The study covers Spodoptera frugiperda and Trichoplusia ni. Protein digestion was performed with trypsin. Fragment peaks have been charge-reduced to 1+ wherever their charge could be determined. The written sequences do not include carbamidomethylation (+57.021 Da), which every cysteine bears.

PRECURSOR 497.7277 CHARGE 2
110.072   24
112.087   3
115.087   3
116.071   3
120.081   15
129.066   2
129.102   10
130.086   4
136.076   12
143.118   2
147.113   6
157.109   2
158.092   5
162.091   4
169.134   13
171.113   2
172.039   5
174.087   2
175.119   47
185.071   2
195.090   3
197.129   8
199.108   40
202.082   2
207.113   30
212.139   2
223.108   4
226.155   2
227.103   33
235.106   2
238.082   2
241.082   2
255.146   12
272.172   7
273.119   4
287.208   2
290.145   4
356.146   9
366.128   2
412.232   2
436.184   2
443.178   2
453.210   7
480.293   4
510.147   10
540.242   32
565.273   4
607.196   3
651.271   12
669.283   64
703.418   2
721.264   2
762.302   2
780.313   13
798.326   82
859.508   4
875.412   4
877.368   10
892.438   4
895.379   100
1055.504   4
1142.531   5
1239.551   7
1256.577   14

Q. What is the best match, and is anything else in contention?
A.
  VPEESYDR, 99%

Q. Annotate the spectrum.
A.
  175.119 y1
  290.145 y2
  453.210 y3
  540.242 y4
  669.283 y5
  798.326 y6
  895.379 y7
  197.129 b2
  157.109 y1-H2O
  158.092 y1-NH3
  273.119 y2-NH3
  436.184 y3-NH3
  651.271 y5-H2O
  780.313 y6-H2O
  877.368 y7-H2O
  169.134 a2
  199.108 PE-CO internal
  227.103 PE internal
  356.146 PEE internal
  366.128 SYD internal
  443.178 PEES internal
  721.264 PEESYD internal
  112.087 Imm-R-NH3
  136.076 Imm-Y

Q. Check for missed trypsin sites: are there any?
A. Zero missed sites.

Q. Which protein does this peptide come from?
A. THO complex subunit 2 (LOC118263305, A0A9R0CW04, Spodoptera frugiperda), residues 890 to 897; number of other genes with the same peptide: 1.